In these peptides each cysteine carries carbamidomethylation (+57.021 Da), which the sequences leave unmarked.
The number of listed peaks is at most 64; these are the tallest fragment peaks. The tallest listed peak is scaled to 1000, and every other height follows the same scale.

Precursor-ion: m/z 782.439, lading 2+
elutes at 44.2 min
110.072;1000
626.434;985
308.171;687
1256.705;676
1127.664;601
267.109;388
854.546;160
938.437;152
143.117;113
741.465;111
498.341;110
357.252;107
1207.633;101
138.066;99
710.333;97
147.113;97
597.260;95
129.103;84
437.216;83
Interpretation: VAHECILDLRPLK 99%
Modified residues: only the fixed ones
Calculated mass: 1562.8603 Da
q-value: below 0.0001
Measured neutral mass: 1562.863 Da
Order not shown by the fragments: V1-H3, C5-I6, L9-R10, P11-L12
Annotated peaks: 147.11: y1, 357.25: y3, 626.43: y5, 741.47: y6, 854.55: y7, 1127.66: y9, 1256.71: y10, 308.17: b3, 437.22: b4, 710.33: b6, 938.44: b8, 1207.63: b10, 129.10: y1-H2O, 143.12: a2, 267.11: int. HE, 110.07: H immonium

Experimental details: Organism: Microbacterium sp. Experimental condition: strain: HG3. The protein sample was treated with trypsin for digestion. Instrument for these spectra: Q Exactive HF.